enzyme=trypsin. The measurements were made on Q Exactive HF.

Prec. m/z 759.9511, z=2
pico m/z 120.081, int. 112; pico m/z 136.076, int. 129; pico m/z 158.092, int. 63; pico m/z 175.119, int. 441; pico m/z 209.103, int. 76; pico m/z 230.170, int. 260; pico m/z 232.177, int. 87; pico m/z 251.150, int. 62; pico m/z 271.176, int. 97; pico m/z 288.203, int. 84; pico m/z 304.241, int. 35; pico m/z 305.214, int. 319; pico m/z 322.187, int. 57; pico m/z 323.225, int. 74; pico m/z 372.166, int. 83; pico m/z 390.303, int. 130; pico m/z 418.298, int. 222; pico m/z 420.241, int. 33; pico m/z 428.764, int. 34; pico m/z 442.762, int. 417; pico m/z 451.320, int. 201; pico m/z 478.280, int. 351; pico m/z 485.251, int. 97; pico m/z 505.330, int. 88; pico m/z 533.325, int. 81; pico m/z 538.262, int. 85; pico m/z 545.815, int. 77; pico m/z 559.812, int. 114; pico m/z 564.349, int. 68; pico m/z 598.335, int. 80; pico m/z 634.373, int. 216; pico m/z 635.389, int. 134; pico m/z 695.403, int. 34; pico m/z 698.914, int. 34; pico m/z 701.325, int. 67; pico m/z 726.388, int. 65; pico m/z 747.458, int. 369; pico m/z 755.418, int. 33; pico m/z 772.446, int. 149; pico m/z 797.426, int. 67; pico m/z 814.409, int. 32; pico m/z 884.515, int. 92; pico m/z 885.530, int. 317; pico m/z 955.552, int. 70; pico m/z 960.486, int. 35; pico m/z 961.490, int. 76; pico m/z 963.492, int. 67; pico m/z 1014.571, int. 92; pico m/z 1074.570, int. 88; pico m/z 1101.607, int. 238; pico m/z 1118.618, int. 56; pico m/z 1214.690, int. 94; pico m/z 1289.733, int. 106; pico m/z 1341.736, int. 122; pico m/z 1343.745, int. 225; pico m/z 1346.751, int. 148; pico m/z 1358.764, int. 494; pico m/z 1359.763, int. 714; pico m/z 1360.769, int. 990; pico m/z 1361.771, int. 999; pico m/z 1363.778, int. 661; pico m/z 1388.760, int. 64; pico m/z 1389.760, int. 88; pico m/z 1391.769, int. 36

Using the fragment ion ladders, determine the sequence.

A neutral mass of 1517.888 Da follows from the precursor at m/z 759.9511 with charge 2+.

y-ion series, C-terminus onward, starting at 19.018 (water plus a proton):
y1 175.119: +156.101 = R
y2 288.203: +113.084 = L/I
y4 564.349: +276.146 = a gap, perhaps L/I + Y
y5 635.389: +71.040 = A
y6 772.446: +137.057 = H
y7 885.530: +113.084 = L/I
y8 1014.571: +129.041 = E
y9 1101.607: +87.036 = S
Delta mass, final y ion to intact peptide (MH+): 417.29 = L/I with the terminal +304.21

b ions in order from the N-terminus, measured from a proton (1.007):
b1 418.298: +417.291 = L/I with the terminal +304.21
b2 505.330: +87.032 = S
b3 634.373: +129.043 = E
b4 747.458: +113.085 = L/I
b5 884.515: +137.057 = H
b6 955.552: +71.037 = A
b7 1118.618: +163.066 = Y
Spacing between the final b ion and MH+ minus water: 382.27 = a stretch of undetermined residues

b 1118.618 plus y 288.203 differs from the neutral mass plus two protons by 113.08 = L/I

The peptide comes out as [TMTpro]-LSELHAYILR, calculated mass 1517.889 Da. The ladders do not distinguish L from I.

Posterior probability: 0.99
Explained peaks: Y immonium 136.076; y_1-NH3 158.092; y_1 175.119; y_2-NH3 271.176; y_2 288.203; intact tag 305.214; int LHA 322.187; int HAY 372.166; a_1 390.303; b_1 418.298; b_5(2+) 442.762; b_6(2+) 478.280; int LHAY 485.251; b_2 505.330; b_7(2+) 559.812; y_4 564.349; b_3 634.373; y_5 635.389; b_4 747.458; y_6-NH3 755.418; y_6 772.446; b_5 884.515; y_7 885.530; b_6 955.552; y_8 1014.571; y_9 1101.607; b_7 1118.618